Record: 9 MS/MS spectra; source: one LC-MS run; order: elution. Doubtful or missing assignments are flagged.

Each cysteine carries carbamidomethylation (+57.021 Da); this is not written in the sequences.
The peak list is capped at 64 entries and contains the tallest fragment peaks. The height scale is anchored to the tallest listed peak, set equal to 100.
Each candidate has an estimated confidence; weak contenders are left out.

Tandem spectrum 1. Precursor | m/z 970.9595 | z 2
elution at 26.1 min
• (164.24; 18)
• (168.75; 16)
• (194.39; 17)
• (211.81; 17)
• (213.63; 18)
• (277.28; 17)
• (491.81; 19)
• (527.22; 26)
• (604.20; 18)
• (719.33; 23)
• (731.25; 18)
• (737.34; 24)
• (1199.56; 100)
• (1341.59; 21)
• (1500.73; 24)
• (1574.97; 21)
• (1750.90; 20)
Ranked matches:
1. NTSHSITPIHDESTSASR via the M+1 peak, uncertain
Precursor neutral mass: 1939.904 Da (M+1 peak)
Peak labels: 737.34 y7, 1199.56 y11, 1500.73 y14, 527.22 b5, 719.33 y7-18

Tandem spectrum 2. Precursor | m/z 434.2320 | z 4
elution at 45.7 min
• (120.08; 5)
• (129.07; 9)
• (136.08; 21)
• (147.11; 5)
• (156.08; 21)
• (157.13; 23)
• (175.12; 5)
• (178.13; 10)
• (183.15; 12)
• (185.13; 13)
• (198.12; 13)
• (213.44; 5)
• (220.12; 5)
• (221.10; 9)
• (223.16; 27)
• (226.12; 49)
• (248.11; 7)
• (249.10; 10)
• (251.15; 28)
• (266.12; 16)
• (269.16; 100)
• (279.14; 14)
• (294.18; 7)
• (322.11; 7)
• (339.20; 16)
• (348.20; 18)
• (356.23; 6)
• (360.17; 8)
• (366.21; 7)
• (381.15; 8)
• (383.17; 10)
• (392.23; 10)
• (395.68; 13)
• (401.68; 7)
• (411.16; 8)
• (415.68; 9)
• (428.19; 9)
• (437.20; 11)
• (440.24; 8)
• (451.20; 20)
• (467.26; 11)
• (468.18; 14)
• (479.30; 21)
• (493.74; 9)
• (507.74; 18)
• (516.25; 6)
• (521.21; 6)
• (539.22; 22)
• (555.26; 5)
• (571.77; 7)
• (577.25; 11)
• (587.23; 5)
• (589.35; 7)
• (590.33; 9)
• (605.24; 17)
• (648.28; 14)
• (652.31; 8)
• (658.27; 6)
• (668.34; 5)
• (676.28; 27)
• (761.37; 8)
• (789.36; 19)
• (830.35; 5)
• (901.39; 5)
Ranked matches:
1. LASDHQHPQLQPIHI, probable
Share of listed intensity explained: 38%
Backbone bonds with an ion: 6 of 14
Source protein: Heat shock protein 104 (HSP104, P31539)
Location: 21-35
Precursor neutral mass: 1732.899 Da
Peptide ends: one end was not made by the enzyme
Peak labels: 269.16 y2, 479.30 y4, 185.13 b2, 652.31 b6, 789.36 b7, 507.74 b9^2+, 251.15 y2-18, 590.33 y5-17, 157.13 a2, 761.37 a7, 339.20 int. PQL, 348.20 int. PIH, 381.15 int. DHQ, 411.16 int. ASDH, 467.26 int. PQLQ, 468.18 int. SDHQ

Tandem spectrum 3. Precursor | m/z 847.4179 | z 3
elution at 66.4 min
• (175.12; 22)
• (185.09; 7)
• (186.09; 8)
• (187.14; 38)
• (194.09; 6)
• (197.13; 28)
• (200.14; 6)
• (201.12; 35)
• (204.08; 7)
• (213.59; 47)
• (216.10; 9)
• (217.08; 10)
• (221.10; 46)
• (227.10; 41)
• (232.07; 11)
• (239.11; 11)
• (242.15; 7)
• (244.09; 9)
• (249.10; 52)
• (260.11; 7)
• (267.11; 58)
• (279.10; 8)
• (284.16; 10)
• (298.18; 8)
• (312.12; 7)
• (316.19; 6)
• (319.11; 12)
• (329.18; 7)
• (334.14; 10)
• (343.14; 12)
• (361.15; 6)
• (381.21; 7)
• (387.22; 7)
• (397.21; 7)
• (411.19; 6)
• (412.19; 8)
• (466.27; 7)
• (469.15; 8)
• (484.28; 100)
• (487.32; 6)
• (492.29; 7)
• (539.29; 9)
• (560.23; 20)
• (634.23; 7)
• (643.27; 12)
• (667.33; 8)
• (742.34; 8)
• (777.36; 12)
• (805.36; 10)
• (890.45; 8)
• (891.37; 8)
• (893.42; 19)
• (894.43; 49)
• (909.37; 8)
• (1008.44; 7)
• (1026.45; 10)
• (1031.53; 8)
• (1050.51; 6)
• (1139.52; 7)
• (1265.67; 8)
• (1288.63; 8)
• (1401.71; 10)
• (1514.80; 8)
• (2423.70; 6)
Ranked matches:
1. EHPEFGETVLLSEQVSHHPPVTA, probable
Share of listed intensity explained: 34%
Backbone bonds with an ion: 6 of 22
Source protein: Oxysterol-binding protein homolog 4 (KES1, P35844)
Location: 127-149
Precursor neutral mass: 2539.232 Da
Peptide ends: one end was not made by the enzyme
Peak labels: 387.22 y4, 484.28 y5, 1288.63 y12, 1401.71 y13, 1514.80 y14, 267.11 b2, 1026.45 b9, 1139.52 b10, 466.27 y5-18, 249.10 b2-18, 909.37 b8-18, 1008.44 b9-18, 239.11 a2, 298.18 int. PVT, 334.14 int. EFG, 560.23 int. PEFGE

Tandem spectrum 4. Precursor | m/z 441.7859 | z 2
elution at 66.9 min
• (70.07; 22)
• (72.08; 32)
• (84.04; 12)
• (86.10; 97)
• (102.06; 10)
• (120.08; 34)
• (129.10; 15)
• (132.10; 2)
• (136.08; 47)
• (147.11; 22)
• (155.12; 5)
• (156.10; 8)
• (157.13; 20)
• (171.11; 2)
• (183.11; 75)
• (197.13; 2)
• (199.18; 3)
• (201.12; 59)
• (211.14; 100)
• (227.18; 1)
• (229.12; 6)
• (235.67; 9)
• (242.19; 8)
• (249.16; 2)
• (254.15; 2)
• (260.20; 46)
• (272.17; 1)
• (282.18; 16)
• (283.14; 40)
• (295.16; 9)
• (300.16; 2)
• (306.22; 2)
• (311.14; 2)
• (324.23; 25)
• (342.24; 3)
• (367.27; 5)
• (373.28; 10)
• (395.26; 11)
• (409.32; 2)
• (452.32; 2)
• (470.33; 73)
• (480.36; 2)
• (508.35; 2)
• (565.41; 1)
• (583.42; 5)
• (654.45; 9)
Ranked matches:
1. EVALPLIK, secure
Share of listed intensity explained: 69%
Backbone bonds with an ion: 6 of 7
Source protein: tRNA-aminoacylation cofactor ARC1 (ARC1, P46672)
Location: 72-79
Precursor neutral mass: 881.557 Da
Peptide ends: one end was not made by the enzyme
Peak labels: 147.11 y1, 260.20 y2, 373.28 y3, 470.33 y4, 235.67 y4^2+, 583.42 y5, 654.45 y6, 229.12 b2, 300.16 b3, 129.10 y1-18, 242.19 y2-18, 452.32 y4-18, 102.06 a1, 201.12 a2, 171.11 int. VA, 199.18 int. LI-28, 211.14 int. LP, 227.18 int. LI, 282.18 int. ALP, 324.23 int. LPL, 395.26 int. ALPL, 70.07 immonium P, 72.08 immonium V, 84.04 immonium E-18, 86.10 immonium L/I

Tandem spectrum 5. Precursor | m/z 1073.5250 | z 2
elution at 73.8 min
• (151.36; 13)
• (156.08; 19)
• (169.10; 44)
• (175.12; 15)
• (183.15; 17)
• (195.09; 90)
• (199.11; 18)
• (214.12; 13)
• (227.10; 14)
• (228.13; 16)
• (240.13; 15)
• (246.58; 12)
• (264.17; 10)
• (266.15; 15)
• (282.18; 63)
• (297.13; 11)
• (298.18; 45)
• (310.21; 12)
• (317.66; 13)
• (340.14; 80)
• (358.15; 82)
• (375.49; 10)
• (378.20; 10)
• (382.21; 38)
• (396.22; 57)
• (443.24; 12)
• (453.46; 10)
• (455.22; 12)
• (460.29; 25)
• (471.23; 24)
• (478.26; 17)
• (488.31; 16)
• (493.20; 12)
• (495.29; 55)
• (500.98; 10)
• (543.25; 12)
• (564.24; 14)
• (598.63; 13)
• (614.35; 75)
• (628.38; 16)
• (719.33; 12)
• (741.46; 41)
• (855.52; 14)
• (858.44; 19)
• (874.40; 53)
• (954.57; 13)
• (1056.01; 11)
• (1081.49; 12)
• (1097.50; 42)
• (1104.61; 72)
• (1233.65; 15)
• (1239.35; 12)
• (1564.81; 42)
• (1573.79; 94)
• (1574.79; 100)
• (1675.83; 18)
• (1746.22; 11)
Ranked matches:
1. HGYITPEN(+0.98)EPNYLELVTR, probable
Share of listed intensity explained: 32%
Backbone bonds with an ion: 8 of 17
Source protein: Uncharacterized protein YJR142W (YJR142W, P47173)
Location: 314-331
Precursor neutral mass: 2145.035 Da
Peak labels: 175.12 y1, 488.31 y4, 1104.61 y9, 1233.65 y10, 1574.79 y13, 1675.83 y14, 195.09 b2, 358.15 b3, 471.23 b4, 340.14 b3-18, 443.24 a4

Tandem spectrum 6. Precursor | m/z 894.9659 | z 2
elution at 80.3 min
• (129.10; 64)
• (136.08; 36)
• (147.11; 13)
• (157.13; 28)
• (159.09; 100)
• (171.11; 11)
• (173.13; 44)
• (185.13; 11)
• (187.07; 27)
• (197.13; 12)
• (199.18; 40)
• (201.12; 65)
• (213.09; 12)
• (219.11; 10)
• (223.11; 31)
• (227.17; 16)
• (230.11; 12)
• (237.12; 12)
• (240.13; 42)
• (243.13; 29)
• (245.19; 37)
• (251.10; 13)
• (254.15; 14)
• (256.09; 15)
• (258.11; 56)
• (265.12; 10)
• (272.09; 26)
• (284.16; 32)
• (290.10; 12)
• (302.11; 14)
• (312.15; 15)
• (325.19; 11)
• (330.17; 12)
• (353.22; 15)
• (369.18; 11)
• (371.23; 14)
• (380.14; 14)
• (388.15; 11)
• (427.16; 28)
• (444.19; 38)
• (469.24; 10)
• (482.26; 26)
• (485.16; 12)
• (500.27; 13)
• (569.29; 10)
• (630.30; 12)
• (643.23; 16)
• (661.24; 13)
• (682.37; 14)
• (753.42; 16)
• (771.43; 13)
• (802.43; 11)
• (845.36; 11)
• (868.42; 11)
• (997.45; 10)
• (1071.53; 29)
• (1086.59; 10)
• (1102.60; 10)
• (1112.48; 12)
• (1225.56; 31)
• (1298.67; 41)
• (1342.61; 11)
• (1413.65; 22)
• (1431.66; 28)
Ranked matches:
1. EKIESLAGGGESDSALIL, probable
Share of listed intensity explained: 26%
Backbone bonds with an ion: 6 of 17
Source protein: Ubiquitin carboxyl-terminal hydrolase 6 (UBP6, P43593)
Location: 475-492
Precursor neutral mass: 1787.917 Da
Peptide ends: one end was not made by the enzyme
Peak labels: 245.19 y2, 371.23 b3, 500.27 b4, 771.43 b7, 1071.53 b11, 1431.66 b15, 227.17 y2-18, 240.13 b2-18, 353.22 b3-18, 482.26 b4-18, 569.29 b5-18, 682.37 b6-18, 753.42 b7-18, 1342.61 b14-18, 1413.65 b15-18, 272.09 int. SDS-18, 290.10 int. SDS, 312.15 int. IES-18, 330.17 int. IES

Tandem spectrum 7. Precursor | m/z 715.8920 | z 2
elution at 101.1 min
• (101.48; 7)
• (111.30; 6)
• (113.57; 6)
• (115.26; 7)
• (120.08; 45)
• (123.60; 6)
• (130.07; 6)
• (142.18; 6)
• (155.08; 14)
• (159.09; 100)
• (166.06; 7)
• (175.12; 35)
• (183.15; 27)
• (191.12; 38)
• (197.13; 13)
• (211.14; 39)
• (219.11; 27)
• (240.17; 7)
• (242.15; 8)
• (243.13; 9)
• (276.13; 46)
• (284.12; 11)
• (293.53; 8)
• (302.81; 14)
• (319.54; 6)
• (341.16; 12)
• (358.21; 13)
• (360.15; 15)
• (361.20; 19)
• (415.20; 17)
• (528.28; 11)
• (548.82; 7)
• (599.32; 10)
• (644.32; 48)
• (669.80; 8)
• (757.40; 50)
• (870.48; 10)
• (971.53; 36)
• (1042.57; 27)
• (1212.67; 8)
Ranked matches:
1. AFGLATILGPEWR, secure
Share of listed intensity explained: 66%
Backbone bonds with an ion: 9 of 12
Source protein: Elongation factor 1-gamma 2 (TEF4, P36008)
Location: 167-179
Precursor neutral mass: 1429.769 Da
Peptide ends: one end was not made by the enzyme
Peak labels: 175.12 y1, 361.20 y2, 644.32 y5, 757.40 y6, 870.48 y7, 971.53 y8, 1042.57 y9, 1212.67 y11, 219.11 b2, 276.13 b3, 191.12 a2, 155.08 int. GP, 242.15 int. GLA, 284.12 int. GPE, 120.08 immonium F, 159.09 immonium W

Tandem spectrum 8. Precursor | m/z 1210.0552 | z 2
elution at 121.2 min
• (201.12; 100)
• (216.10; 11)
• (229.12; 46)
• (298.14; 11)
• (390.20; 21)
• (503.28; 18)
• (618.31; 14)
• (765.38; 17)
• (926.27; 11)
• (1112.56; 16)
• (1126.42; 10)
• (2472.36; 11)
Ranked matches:
1. DIETNFENDLDLSFFDLNEK via the M+1 peak, probable
Share of listed intensity explained: 85%
Backbone bonds with an ion: 6 of 19
Source protein: F-actin-capping protein subunit alpha (CAP1, P28495)
Location: 214-233
Precursor neutral mass: 2418.096 Da (M+1 peak)
Peak labels: 390.20 y3, 503.28 y4, 618.31 y5, 765.38 y6, 1112.56 y9, 229.12 b2, 201.12 a2, 216.10 int. TN

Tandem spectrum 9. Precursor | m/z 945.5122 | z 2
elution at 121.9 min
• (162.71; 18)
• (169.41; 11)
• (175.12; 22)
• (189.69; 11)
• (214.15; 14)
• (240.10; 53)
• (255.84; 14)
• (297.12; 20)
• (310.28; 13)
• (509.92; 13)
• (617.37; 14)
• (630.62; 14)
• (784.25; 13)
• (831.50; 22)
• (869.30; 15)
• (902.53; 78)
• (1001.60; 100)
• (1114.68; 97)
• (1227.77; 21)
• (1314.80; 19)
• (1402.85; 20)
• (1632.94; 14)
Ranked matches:
1. EQGSSSSLIVATLESLLR, secure
Share of listed intensity explained: 75%
Backbone bonds with an ion: 9 of 17
Source protein: Exportin-1 (CRM1, P30822)
Location: 202-219
Precursor neutral mass: 1889.010 Da
Peptide ends: one end was not made by the enzyme
Peak labels: 175.12 y1, 617.37 y5, 831.50 y7, 902.53 y8, 1001.60 y9, 1114.68 y10, 1227.77 y11, 1314.80 y12, 1632.94 y16, 240.10 b2-18, 297.12 b3-18

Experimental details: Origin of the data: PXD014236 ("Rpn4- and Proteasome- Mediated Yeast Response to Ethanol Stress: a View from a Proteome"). Sampled organism(s): Saccharomyces cerevisiae. Conditions of this sample: medium: YPD. Proteins were subjected to digestion with trypsin. Data were collected on Q Exactive HF.